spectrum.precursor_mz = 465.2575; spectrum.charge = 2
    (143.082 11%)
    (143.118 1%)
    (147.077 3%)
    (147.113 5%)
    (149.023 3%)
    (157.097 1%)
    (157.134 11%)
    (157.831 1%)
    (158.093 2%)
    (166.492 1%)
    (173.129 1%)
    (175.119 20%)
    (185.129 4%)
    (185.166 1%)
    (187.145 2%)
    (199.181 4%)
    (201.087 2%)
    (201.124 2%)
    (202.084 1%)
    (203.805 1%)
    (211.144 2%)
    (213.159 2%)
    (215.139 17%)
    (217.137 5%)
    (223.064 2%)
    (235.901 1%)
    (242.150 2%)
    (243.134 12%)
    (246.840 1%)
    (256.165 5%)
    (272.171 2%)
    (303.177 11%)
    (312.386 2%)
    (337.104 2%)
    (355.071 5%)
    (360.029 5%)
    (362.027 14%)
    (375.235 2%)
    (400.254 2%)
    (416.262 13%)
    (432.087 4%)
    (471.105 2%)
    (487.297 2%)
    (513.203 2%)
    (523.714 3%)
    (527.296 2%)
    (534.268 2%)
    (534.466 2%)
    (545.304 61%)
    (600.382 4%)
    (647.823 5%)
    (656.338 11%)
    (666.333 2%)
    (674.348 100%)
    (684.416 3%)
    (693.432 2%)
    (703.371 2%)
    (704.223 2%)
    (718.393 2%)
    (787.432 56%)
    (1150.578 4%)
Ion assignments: 143.08 b2+ | 157.13 AL-CO internal | 158.09 y1-NH3+ | 175.12 y1+ | 185.13 AL internal | 215.14 LE-CO internal | 242.15 LQ internal | 243.13 LE internal | 256.17 b3+ | 303.18 y2+ | 416.26 y3+ | 527.30 y4-H2O+ | 545.30 y4+ | 656.34 y5-H2O+ | 674.35 y5+ | 787.43 y6+
Leading candidate: AALEELQR (0.99)
Modifications: none
Formula: C39H68N12O14
Monoisotopic mass: 928.4978 Da
Error: +2.9 ppm
Intensity explained: 74%
Bond coverage: 6 of 7
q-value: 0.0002

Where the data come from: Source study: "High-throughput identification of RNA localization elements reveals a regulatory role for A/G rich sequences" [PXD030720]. Organism(s): Mus musculus. Sample details: material: RNA pull-down eluate from differentiated neuronal cell lysate; extract: desthiobiotinylated RNA affinity purification. Proteins were proteolysed with trypsin. Instrument for these spectra: Q Exactive HF. Multiply charged fragments may be listed at their singly charged m/z, since the data were charge-deconvoluted.